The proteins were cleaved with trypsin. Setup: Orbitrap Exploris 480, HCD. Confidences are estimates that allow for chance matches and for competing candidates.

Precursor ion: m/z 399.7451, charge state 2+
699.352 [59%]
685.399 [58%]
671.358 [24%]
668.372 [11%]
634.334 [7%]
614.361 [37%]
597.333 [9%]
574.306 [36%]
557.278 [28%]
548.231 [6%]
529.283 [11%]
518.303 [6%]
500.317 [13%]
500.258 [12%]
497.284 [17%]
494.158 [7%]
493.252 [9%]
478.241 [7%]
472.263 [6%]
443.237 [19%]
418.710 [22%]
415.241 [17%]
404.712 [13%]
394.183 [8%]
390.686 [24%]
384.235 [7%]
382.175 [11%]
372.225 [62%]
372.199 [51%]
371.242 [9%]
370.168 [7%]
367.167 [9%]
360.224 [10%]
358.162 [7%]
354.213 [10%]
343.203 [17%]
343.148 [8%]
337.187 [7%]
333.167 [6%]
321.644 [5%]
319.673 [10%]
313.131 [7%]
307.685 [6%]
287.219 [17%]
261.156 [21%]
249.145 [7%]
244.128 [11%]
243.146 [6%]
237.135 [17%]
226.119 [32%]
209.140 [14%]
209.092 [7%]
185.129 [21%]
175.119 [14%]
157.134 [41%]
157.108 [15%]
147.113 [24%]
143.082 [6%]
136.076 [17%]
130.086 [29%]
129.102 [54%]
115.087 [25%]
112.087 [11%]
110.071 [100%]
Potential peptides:
* LANKPQK [firm]
Share of listed intensity explained: 33%
Observed mass: 797.476 Da
Stretches of unproven order: P5-Q6
Fragment matches: 147.113: y1, 372.225: y3, 500.317: y4, 614.361: y5, 307.685: y5++, 685.399: y6, 343.203: y6++, 185.129: b2, 129.102: y1-H2O, 130.086: y1-NH3, 354.213: y3-H2O, 597.333: y5-NH3, 668.372: y6-NH3, 157.134: a2